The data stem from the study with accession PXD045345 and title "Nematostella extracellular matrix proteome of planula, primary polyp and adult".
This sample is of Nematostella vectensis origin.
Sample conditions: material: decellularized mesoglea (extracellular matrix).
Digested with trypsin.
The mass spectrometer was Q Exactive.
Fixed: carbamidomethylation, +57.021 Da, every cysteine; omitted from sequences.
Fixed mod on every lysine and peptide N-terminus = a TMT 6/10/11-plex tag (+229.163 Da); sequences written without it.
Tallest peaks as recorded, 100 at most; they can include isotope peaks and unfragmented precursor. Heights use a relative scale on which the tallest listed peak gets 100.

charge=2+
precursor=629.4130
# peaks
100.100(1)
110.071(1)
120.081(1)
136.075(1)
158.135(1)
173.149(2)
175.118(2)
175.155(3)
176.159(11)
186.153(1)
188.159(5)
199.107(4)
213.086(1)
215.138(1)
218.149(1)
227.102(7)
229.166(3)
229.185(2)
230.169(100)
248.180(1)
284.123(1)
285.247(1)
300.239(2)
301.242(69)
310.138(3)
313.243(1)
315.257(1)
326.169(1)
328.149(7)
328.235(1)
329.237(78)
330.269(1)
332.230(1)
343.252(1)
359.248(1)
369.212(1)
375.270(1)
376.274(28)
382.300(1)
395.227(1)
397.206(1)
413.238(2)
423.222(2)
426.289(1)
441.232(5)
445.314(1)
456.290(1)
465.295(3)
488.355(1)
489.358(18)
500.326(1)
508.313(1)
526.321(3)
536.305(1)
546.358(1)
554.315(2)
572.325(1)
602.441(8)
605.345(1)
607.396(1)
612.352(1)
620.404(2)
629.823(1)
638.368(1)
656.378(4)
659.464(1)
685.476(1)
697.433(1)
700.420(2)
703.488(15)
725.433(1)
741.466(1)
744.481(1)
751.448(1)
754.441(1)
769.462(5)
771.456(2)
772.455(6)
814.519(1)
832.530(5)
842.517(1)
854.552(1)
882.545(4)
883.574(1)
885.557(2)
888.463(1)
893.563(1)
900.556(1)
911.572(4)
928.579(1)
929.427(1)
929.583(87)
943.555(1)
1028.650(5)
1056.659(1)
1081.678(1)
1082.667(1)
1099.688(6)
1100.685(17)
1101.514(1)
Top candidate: VPETLLK
Assignment confidence: 99%
Chemical formula: C53[13C]8H106N10[15N]2O15; Calculated monoisotopic mass: 1256.8110 Da; Error: +0.4 ppm; Intensity explained: 81%; Bond coverage: 6 of 6; Observed mass: 1256.811 Da
Labelled peaks: int(PE-CO) = 199.107; int(TL) = 215.138; int(PE) = 227.102; cleaved tag = 230.169; a1 = 301.242; int(PET-H2O) = 310.138; int(PET) = 328.149; b1 = 329.237; y1-NH3 = 359.248; y1 = 376.274; b2 = 426.289; int(PETL) = 441.232; y6-H2O 2+ = 456.290; y6 2+ = 465.295; y2 = 489.358; int(PETLL) = 554.315; y3 = 602.441; prec-H2O 2+ = 620.404; b4-H2O = 638.368; b4 = 656.378; y4-H2O = 685.476; y4 = 703.488; a5 = 741.466; b5-H2O = 751.448; b5 = 769.462; y5-H2O = 814.519; y5 = 832.530; a6 = 854.552; b6 = 882.545; y6-H2O = 911.572; y6 = 929.583